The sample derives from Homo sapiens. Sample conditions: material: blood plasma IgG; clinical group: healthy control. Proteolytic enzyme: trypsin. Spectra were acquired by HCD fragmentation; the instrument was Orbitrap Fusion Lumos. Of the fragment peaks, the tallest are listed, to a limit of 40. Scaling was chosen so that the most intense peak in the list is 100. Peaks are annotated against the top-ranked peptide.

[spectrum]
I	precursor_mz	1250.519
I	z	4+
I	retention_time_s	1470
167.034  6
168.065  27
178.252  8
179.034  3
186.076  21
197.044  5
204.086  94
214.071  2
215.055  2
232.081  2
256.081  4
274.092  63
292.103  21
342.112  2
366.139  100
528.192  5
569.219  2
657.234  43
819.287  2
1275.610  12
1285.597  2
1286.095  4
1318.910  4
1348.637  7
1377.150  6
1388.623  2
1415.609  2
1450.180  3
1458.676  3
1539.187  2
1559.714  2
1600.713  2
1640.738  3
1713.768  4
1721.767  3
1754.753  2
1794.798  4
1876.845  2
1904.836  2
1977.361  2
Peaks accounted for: no assignments
Suggested sequence: not identified
Precursor neutral mass: 4998.047 Da